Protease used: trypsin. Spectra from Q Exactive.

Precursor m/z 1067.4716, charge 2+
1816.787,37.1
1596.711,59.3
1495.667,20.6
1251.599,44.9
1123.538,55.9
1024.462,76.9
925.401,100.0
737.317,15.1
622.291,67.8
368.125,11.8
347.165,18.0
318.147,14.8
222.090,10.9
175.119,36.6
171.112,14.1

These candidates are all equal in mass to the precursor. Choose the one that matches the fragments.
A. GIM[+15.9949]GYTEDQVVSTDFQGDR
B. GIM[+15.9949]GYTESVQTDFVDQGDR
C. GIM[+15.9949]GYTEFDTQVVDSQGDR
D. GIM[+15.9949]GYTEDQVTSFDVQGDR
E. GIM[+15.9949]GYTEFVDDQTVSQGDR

The answer is A, GIM[+15.9949]GYTEDQVVSTDFQGDR. b and y ions matched: 13 for A, 7 for B, 7 for C, 10 for D and 7 for E.

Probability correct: 0.99
Assignments:
  171.112 b2
  175.119 y1
  318.147 b3
  347.165 y3
  368.125 internal M[+15.9949]GY
  622.291 y5
  737.317 y6
  925.401 y8
  1024.462 y9
  1123.538 y10
  1251.599 y11
  1495.667 y13
  1596.711 y14
  1816.787 y16